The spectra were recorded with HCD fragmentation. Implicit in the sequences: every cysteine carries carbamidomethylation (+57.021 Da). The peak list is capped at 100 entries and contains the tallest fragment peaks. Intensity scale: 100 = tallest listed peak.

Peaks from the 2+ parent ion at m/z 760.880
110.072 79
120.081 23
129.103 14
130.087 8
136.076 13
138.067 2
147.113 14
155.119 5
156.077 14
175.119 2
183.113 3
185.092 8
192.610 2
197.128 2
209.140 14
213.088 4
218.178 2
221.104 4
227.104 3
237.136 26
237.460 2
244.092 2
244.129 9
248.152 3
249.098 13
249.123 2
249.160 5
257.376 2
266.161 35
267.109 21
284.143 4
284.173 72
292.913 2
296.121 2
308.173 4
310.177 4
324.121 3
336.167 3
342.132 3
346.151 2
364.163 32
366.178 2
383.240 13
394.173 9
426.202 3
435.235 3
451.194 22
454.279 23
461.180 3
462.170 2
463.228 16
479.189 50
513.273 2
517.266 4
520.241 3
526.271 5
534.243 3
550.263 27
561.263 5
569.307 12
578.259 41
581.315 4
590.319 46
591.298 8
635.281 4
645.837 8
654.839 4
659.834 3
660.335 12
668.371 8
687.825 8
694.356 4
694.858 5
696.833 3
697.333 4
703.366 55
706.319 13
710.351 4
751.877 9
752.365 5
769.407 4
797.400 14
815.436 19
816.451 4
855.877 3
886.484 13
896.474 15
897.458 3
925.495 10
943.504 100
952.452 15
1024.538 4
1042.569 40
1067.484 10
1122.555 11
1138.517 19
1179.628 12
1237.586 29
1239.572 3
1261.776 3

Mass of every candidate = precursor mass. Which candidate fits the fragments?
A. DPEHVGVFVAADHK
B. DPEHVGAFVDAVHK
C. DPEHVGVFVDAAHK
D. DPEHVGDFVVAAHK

The answer is B.

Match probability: 0.99
Labelled peaks:
mz,ion
110.072,immonium H
120.081,immonium F
129.103,y1-H2O
130.087,y1-NH3
147.113,y1
185.092,a2
209.140,internal HV-CO
213.088,b2
227.104,internal PE
237.136,internal HV
249.098,internal EH-H2O
266.161,y2-H2O
267.109,internal EH
284.173,y2
308.173,internal AVH
324.121,b3-H2O
342.132,b3
346.151,internal PEH-H2O
364.163,internal PEH
366.178,internal EHV
383.240,y3
435.235,y8-NH3++
451.194,a4
454.279,y4
461.180,b4-H2O
463.228,internal PEHV
479.189,b4
513.273,y10-NH3++
534.243,b10++
550.263,a5
569.307,y5
578.259,b5
581.315,y11-H2O++
590.319,y11++
635.281,b6
645.837,y12-H2O++
654.839,y12++
668.371,y6
687.825,b13++
694.356,y13-H2O++
694.858,y13-NH3++
703.366,y13++
706.319,b7
751.877,prec-H2O++
752.365,prec-NH3++
815.436,y7
886.484,y8
925.495,y9-H2O
943.504,y9
952.452,b9
1042.569,y10
1067.484,b10
1138.517,b11
1179.628,y11
1237.586,b12